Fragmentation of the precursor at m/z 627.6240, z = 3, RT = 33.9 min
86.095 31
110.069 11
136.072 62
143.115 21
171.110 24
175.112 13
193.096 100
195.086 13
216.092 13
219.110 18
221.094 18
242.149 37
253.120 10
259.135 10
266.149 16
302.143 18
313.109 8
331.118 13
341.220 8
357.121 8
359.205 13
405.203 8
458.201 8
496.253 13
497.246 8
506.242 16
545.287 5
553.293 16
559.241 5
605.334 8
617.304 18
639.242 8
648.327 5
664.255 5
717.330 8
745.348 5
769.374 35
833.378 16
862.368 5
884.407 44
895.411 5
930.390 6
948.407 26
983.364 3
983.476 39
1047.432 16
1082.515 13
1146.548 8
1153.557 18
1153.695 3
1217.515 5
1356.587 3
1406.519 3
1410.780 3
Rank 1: GYDSAGLAVVDSEGHM(ox)TR (confidence 90%)
Precursor mass error: +7.0 ppm
Matched intensity: 59%
Neutral mass: 1879.850 Da
Marked peaks: {"imm L/I": 86.095, "imm H": 110.069, "y1": 175.112, "a2": 193.096, "b2": 221.094, "internal AGL": 242.149, "y2-NH3": 259.135, "internal VDS": 302.143, "internal GLAV": 341.220, "y3-CH4SO": 359.205, "y3-H2O": 405.203, "y5-CH4SO": 553.293, "y5": 617.304, "b8-H2O": 717.330, "y7-CH4SO": 769.374, "y7": 833.378, "y8-CH4SO": 884.407, "y8-H2O": 930.390, "y8": 948.407, "y9-CH4SO": 983.476, "y9": 1047.432, "y10": 1146.548, "y11": 1217.515}

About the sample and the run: Phosphopeptide enrichment by HAMMOC (hydroxy acid-modified metal oxide chromatography) followed by LC-MS/MS; some runs analyse a precipitate fraction. Proteins were digested with trypsin.